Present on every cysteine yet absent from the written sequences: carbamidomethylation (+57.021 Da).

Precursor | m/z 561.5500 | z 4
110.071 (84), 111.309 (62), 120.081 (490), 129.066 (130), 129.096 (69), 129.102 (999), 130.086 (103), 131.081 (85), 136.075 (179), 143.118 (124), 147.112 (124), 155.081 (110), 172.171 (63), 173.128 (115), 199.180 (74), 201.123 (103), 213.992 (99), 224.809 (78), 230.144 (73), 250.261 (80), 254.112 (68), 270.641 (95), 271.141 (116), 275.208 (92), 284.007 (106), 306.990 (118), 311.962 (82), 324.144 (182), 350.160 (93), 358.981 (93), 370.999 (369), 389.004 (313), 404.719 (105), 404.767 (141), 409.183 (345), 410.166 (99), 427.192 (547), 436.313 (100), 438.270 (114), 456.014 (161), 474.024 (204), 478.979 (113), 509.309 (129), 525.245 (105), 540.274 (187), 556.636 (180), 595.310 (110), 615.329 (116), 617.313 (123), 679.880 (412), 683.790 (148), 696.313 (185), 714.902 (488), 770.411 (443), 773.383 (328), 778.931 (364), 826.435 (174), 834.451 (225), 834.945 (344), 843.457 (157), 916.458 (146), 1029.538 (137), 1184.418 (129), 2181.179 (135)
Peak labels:
147.112 y1+
275.208 y2+
438.270 y3+
509.309 y4+
916.458 y7+
1029.538 y8+
714.902 y12++
778.931 y13++
843.457 y14++
271.141 b3+
129.102 y1-H2O+
130.086 y1-NH3+
770.411 y13-NH3++
834.451 y14-H2O++
834.945 y14-NH3++
254.112 b3-NH3+
427.192 b5-H2O+
540.274 b6-H2O+
120.081 F immonium
136.075 Y immonium
Peptide call: QAASSLQ(deam)QASLKLFEMAYKK
Certainty: 0.50
Close rivals: QAASSLQQASLKLFEMAYKK as its M+1 isotope (prob. 0.45)
Neutral mass: 2242.171 Da

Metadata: Species: Homo sapiens. Protease for the digest: trypsin. Peptide fragmentation: HCD.